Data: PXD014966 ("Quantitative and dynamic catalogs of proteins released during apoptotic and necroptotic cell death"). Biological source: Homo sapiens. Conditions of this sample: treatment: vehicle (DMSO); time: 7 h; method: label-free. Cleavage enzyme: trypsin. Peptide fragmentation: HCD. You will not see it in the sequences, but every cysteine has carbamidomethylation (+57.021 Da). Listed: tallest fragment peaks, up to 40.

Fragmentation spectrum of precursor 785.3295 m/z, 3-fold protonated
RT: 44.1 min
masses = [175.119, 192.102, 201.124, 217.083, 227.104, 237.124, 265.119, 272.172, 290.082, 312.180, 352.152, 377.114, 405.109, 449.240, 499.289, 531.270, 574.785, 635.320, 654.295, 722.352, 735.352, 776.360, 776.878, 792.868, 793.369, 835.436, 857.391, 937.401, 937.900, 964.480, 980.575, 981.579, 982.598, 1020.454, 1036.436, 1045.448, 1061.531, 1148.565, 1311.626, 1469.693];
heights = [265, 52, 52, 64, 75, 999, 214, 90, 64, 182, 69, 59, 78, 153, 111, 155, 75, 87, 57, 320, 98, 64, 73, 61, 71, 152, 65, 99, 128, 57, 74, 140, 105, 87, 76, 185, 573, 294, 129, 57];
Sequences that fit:
  TYSECEDGTYSPEISWHHR (almost certain, 99%)
Modifications: only the fixed ones
Error: -1.7 ppm
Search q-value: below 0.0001
From protein: Phosphatidylserine synthase 1 (PTDSS1, P48651)
Protein positions: 415-433
Protein's organism: Homo sapiens
Precursor neutral mass: 2352.967 Da
Fragment annotation: 175.119 = y1 | 312.180 = y2 | 449.240 = y3 | 635.320 = y4 | 722.352 = y5 | 835.436 = y6 | 964.480 = y7 | 1061.531 = y8 | 531.270 = y8²⁺ | 1148.565 = y9 | 574.785 = y9²⁺ | 1311.626 = y10 | 1469.693 = y12 | 735.352 = y12²⁺ | 792.868 = y13²⁺ | 857.391 = y14²⁺ | 937.401 = y15²⁺ | 1045.448 = y17²⁺ | 265.119 = b2 | 352.152 = b3 | 1036.436 = y17-H2O²⁺ | 237.124 = a2 | 201.124 = internal-IS | 217.083 = internal-SE | 227.104 = internal-PE | 290.082 = internal-EC | 377.114 = internal-SEC | 405.109 = internal-CED | 793.369 = y13²⁺ iso1 | 937.900 = y15²⁺ iso1